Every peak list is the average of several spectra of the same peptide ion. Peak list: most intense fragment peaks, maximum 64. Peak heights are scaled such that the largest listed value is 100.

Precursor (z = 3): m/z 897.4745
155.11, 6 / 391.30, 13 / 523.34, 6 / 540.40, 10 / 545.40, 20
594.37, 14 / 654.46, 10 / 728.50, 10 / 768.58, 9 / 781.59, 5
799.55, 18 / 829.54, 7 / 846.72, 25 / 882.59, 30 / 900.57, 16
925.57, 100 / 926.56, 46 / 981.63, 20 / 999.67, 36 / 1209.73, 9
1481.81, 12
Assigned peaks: 594.37 y5, 925.57 y8 +PFS, 1481.81 y14, 846.72 y16++ +PL, 728.50 b7, 799.55 b8 +A, 900.57 b9 +T, 999.67 b10 +V, 1209.73 b12 +PL, 781.59 b8-H2O, 391.30 b8-H2O++, 882.59 b9-H2O, 981.63 b10-H2O, 926.56 y8 isotope
Best candidate: LSHPPPVATVPLGTGNNLPFSFGWGK
P(correct): 90%
Modified residues: none | Monoisotopic mass: 2689.4017 Da | Backbone bonds with an ion: 7 of 25 | Residues the ladder does not order: L1-V7, P11-L12, G13-L18, P19-S21, F22-K26

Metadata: Sampled organism(s): Zea mays. Dissociation method: HCD. MS2 resolution: low (0.5 m/z tolerance).